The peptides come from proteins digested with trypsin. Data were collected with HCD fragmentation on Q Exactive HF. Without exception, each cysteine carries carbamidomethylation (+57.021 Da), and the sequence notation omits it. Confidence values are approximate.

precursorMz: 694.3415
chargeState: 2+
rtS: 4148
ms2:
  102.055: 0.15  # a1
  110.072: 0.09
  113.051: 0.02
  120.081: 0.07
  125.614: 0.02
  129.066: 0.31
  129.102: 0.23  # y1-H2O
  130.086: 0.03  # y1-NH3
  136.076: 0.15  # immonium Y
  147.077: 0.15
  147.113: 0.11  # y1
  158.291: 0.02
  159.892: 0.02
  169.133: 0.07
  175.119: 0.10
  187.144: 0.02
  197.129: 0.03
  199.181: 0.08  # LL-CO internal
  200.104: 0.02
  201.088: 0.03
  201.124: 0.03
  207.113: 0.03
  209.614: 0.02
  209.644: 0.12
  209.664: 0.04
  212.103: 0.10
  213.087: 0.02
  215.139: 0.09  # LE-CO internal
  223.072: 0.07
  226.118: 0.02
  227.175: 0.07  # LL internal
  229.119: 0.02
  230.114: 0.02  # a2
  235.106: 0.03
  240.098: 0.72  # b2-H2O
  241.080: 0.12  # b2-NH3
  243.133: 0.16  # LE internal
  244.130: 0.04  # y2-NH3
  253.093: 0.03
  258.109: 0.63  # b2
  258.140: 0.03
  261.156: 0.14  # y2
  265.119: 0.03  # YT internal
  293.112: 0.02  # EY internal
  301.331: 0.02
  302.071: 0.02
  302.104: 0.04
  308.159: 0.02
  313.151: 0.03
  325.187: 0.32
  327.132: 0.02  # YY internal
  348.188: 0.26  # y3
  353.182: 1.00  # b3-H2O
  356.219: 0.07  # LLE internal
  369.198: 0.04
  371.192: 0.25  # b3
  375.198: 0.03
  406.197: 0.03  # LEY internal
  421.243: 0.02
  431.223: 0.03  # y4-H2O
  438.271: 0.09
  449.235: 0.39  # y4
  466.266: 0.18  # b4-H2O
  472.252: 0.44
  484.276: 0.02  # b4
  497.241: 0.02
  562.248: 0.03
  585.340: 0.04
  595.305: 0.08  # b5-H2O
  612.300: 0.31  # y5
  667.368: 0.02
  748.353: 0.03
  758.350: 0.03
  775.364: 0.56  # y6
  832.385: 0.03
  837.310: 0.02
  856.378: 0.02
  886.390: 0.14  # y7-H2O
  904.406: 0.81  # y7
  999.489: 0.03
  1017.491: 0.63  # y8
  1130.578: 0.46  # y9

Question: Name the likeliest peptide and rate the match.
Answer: EQLLEYYTSNK - 0.99

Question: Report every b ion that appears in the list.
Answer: b2, b3 and b4.

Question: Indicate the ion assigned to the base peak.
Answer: m/z 353.182, ion b3-H2O, the first 3 residues (EQL), charge 1+ after loss of water.

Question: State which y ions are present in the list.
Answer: y1, y2, y3, y4, y5, y6, y7, y8 and y9.